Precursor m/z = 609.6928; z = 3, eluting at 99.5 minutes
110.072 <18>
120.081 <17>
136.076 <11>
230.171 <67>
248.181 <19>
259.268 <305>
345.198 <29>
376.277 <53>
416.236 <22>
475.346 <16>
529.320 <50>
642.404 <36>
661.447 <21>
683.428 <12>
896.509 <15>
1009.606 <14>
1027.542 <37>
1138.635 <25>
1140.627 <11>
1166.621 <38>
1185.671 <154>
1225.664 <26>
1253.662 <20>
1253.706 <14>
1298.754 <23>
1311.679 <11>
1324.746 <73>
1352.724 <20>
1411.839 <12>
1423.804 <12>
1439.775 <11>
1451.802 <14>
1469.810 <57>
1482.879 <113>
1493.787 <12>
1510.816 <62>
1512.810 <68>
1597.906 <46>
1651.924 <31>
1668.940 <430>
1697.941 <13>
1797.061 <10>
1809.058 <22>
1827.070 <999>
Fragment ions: [(376.277, "y1+"), (475.346, "y2+"), (661.447, "y4+"), (1185.671, "y8+"), (1298.754, "y9+"), (1411.839, "y10+"), (1482.879, "y11+"), (345.198, "b1+"), (416.236, "b2+"), (529.320, "b3+"), (642.404, "b4+"), (1166.621, "b8+"), (1253.662, "b9+"), (1352.724, "b10+"), (1451.802, "b11+"), (1138.635, "a8+"), (1225.664, "a9+"), (1423.804, "a11+"), (1827.070, "precursor+"), (136.076, "imm(Y)"), (230.171, "whole tag")]
Best hit: [TMT6plex]-DALIPYIESVVK[TMT6plex] + a sodium ion in place of a proton (+21.982 Da) (site open)
Confidence: fairly confident, 90%
Species: Bacillus subtilis | Observed mass: 1826.057 Da

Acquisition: Organism: Bacillus subtilis PY79. The sample: strain: PY79; material: mature spores; extract: high pH reversed-phase peptide fraction; fraction: 5. The protein sample was treated with trypsin for digestion. Note that the instrument was Orbitrap Fusion.